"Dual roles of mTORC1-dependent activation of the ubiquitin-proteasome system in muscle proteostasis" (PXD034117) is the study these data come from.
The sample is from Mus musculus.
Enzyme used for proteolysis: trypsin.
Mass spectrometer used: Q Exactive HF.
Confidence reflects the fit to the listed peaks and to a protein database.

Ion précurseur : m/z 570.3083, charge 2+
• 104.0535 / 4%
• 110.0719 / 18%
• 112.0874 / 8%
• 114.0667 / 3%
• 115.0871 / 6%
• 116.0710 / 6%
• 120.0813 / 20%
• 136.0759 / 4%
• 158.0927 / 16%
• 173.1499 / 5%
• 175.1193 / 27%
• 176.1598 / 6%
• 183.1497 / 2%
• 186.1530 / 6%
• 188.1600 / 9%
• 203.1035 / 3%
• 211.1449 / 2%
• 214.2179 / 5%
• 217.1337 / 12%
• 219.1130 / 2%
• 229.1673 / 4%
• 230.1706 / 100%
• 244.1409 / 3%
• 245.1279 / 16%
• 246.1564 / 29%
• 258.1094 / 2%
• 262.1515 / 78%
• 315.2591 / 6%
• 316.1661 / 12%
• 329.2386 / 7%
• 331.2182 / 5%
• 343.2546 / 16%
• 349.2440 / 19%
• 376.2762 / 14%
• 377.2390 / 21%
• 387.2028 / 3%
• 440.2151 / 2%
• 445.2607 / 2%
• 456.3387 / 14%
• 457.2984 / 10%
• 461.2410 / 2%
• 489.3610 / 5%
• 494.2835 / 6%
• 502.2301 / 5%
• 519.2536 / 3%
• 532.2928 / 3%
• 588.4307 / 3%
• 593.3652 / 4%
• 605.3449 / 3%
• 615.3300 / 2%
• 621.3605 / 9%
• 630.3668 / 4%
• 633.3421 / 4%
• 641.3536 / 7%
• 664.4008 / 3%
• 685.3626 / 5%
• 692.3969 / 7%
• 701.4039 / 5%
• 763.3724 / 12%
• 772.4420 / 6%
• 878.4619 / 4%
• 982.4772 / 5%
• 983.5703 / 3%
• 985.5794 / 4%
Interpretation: [+229.1629]-FPFAAN[+0.9840]SR
Est. probability: 0.99
Elemental formula: C50[13C]4H79N12[15N]O14; Calculated mass: 1138.5974 Da; Explained intensity: 58%; Bond coverage: 5 of 7; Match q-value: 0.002; Source protein: Dihydrolipoyl dehydrogenase, mitochondrial (Dld, O08749); Location: 421-428
Interpreted peaks:
• 104.0535 / 4% = n/a
• 110.0719 / 18% = n/a
• 112.0874 / 8% = immonium R-NH3
• 114.0667 / 3% = n/a
• 115.0871 / 6% = n/a
• 116.0710 / 6% = n/a
• 120.0813 / 20% = immonium F
• 136.0759 / 4% = n/a
• 158.0927 / 16% = y1-NH3
• 173.1499 / 5% = n/a
• 175.1193 / 27% = y1
• 176.1598 / 6% = n/a
• 183.1497 / 2% = n/a
• 186.1530 / 6% = n/a
• 188.1600 / 9% = n/a
• 203.1035 / 3% = n/a
• 211.1449 / 2% = n/a
• 214.2179 / 5% = n/a
• 217.1337 / 12% = n/a
• 219.1130 / 2% = n/a
• 229.1673 / 4% = n/a
• 230.1706 / 100% = intact tag
• 244.1409 / 3% = y2-H2O
• 245.1279 / 16% = y2-NH3
• 246.1564 / 29% = n/a
• 258.1094 / 2% = int. AAN[+0.9840]
• 262.1515 / 78% = y2
• 315.2591 / 6% = n/a
• 316.1661 / 12% = int. PFA
• 329.2386 / 7% = n/a
• 331.2182 / 5% = n/a
• 343.2546 / 16% = n/a
• 349.2440 / 19% = a1
• 376.2762 / 14% = n/a
• 377.2390 / 21% = b1
• 387.2028 / 3% = int. PFAA
• 440.2151 / 2% = n/a
• 445.2607 / 2% = n/a
• 456.3387 / 14% = n/a
• 457.2984 / 10% = n/a
• 461.2410 / 2% = n/a
• 489.3610 / 5% = n/a
• 494.2835 / 6% = n/a
• 502.2301 / 5% = y5-NH3
• 519.2536 / 3% = y5
• 532.2928 / 3% = n/a
• 588.4307 / 3% = n/a
• 593.3652 / 4% = a3
• 605.3449 / 3% = n/a
• 615.3300 / 2% = n/a
• 621.3605 / 9% = b3
• 630.3668 / 4% = n/a
• 633.3421 / 4% = n/a
• 641.3536 / 7% = n/a
• 664.4008 / 3% = a4
• 685.3626 / 5% = n/a
• 692.3969 / 7% = b4
• 701.4039 / 5% = n/a
• 763.3724 / 12% = y7
• 772.4420 / 6% = n/a
• 878.4619 / 4% = b6
• 982.4772 / 5% = n/a
• 983.5703 / 3% = n/a
• 985.5794 / 4% = n/a